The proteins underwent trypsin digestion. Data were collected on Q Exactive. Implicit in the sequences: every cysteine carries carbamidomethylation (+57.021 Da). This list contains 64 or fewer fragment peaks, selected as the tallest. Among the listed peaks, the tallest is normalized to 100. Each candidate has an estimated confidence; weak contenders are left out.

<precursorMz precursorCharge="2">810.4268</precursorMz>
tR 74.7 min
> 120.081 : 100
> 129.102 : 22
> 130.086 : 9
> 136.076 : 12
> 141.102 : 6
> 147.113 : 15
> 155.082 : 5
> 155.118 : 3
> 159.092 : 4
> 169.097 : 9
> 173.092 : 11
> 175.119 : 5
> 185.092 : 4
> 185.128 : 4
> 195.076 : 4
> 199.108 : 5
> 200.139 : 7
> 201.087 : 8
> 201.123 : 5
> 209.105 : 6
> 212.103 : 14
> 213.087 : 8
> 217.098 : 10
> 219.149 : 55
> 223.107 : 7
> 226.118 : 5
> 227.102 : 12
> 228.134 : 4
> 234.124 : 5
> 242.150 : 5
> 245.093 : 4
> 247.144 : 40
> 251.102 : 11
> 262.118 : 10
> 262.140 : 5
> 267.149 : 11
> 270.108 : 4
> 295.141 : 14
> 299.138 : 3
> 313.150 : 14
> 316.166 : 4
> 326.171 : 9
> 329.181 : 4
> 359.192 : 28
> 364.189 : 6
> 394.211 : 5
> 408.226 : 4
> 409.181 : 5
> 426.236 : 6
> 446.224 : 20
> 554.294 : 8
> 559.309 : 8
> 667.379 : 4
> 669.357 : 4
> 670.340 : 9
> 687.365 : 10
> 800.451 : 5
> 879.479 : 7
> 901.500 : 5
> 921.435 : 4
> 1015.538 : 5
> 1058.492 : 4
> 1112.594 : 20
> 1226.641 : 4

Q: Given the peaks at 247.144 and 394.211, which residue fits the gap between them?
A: The match is phenylalanine (F): gap 147.067, residue mass 147.068.

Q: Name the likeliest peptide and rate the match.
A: VFFNPNTIQLSPDK
Reliability: 99%

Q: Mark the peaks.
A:
immonium F	120.081
y1-18	129.102
y1-17	130.086
y1	147.113
internal-SP	185.092
internal-LS	201.123
internal-NP	212.103
internal-PD	213.087
a2	219.149
internal-FN-28	234.124
internal-IQ	242.150
b2	247.144
internal-FN	262.118
y2	262.140
internal-PNT-18	295.141
internal-PNT	313.150
internal-NTI	329.181
y3	359.192
b3	394.211
internal-PNTI	426.236
y4	446.224
internal-PNTIQ	554.294
y5	559.309
internal-PNTIQL	667.379
y6-18	669.357
y6-17	670.340
y6	687.365
y7	800.451
y8	901.500
y9	1015.538
y10	1112.594
y11	1226.641